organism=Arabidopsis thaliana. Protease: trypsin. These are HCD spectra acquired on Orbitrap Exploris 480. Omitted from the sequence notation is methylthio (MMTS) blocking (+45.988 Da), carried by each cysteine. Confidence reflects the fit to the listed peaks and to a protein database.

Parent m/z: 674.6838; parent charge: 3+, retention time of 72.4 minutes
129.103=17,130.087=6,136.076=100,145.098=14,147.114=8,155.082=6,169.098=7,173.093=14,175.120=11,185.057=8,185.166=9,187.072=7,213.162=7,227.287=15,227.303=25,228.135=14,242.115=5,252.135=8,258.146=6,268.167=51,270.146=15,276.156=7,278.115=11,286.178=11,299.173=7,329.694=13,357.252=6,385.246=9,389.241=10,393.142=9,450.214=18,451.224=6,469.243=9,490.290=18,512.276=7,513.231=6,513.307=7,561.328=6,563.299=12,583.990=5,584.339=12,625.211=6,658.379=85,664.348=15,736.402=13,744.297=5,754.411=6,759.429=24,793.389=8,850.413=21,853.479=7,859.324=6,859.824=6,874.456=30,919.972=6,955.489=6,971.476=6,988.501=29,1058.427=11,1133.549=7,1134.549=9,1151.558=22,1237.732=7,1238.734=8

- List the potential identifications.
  {"ATIVQASTVYNDTPATLEK": 0.99}

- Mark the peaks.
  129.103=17 y1-H2O,130.087=6 y1-NH3,136.076=100 imm Y,145.098=14 a2,147.114=8 y1,155.082=6 b2-H2O,169.098=7 internal-PA,173.093=14 b2,175.120=11 unassigned,185.057=8 unassigned,185.166=9 internal-IV-CO,187.072=7 unassigned,213.162=7 internal-IV,227.287=15 unassigned,227.303=25 unassigned,228.135=14 internal-VQ,242.115=5 unassigned,252.135=8 internal-TPA-H2O,258.146=6 y2-H2O,268.167=51 b3-H2O,270.146=15 internal-TPA,276.156=7 y2,278.115=11 internal-YN,286.178=11 b3,299.173=7 internal-VQA,329.694=13 y6++,357.252=6 a4,385.246=9 b4,389.241=10 y3,393.142=9 internal-YND,450.214=18 unassigned,451.224=6 internal-STVY,469.243=9 unassigned,490.290=18 y4,512.276=7 internal-PATLE,513.231=6 unassigned,513.307=7 b5,561.328=6 y5,563.299=12 unassigned,583.990=5 unassigned,584.339=12 b6,625.211=6 unassigned,658.379=85 y6,664.348=15 unassigned,736.402=13 unassigned,744.297=5 unassigned,754.411=6 b8-H2O,759.429=24 y7,793.389=8 unassigned,850.413=21 unassigned,853.479=7 b9-H2O,859.324=6 unassigned,859.824=6 unassigned,874.456=30 y8,919.972=6 unassigned,955.489=6 unassigned,971.476=6 y9-NH3,988.501=29 y9,1058.427=11 unassigned,1133.549=7 y10-H2O,1134.549=9 y10-H2O isotope,1151.558=22 y10,1237.732=7 unassigned,1238.734=8 unassigned